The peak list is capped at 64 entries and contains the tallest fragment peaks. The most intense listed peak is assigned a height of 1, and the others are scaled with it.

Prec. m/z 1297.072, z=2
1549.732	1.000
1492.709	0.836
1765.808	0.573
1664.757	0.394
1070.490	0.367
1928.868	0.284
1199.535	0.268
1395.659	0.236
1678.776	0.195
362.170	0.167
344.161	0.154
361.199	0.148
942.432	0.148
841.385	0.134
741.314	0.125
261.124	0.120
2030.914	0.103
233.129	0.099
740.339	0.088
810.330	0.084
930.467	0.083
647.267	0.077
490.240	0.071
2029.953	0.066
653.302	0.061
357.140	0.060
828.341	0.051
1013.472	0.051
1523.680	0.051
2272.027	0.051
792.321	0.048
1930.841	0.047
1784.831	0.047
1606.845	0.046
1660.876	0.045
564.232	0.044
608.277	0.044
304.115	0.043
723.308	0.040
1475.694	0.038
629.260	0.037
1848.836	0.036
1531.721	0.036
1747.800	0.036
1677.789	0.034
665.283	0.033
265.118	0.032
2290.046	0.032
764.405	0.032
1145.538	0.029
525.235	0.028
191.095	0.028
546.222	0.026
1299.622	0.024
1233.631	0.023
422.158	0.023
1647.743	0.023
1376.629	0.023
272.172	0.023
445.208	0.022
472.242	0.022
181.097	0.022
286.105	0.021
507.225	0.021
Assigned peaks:
* 361.199 = y2+
* 490.240 = y3+
* 653.302 = y4+
* 740.339 = y5+
* 841.385 = y6+
* 942.432 = y7+
* 1013.472 = y8+
* 1070.490 = y9+
* 1199.535 = y10+
* 1395.659 = y12+
* 1492.709 = y13+
* 1549.732 = y14+
* 1664.757 = y15+
* 1765.808 = y16+
* 1928.868 = y17+
* 2290.046 = y20+
* 304.115 = b3+
* 564.232 = b5+
* 665.283 = b6+
* 828.341 = b7+
* 723.308 = y5-NH3+
* 1475.694 = y13-NH3+
* 1531.721 = y14-H2O+
* 1647.743 = y15-NH3+
* 1747.800 = y16-H2O+
* 2272.027 = y20-H2O+
* 286.105 = b3-H2O+
* 546.222 = b5-H2O+
* 647.267 = b6-H2O+
* 810.330 = b7-H2O+
* 233.129 = internal PY-CO
* 261.124 = internal PY
* 265.118 = internal YT
* 344.161 = internal TPY-H2O
* 362.170 = internal TPY
* 525.235 = internal PYTY
* 741.314 = internal PYTYTD
Top hit: SDTPYTYTDGPPVEGATTSYEWR (confidence 0.99)
Theoretical neutral mass: 2592.1292 Da | Share of listed intensity explained: 83% | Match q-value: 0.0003 | Source protein: Ubiquinone biosynthesis O-methyltransferase (ubiG6, A0ABY3ZBY7) | Position in protein: 190-212 | Neutral mass: 2592.129 Da | Residues whose order the peaks leave open: S1-T3, P4-Y5, P12-V13, W22-R23

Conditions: This one is from Streptomyces rimosus subsp. rimosus. Conditions of this sample: material: cells. The proteins had been digested by trypsin. The measurements were made on Q Exactive HF. The peak lists were processed by MaxQuant, which moves fragments of known charge to their 1+ m/z.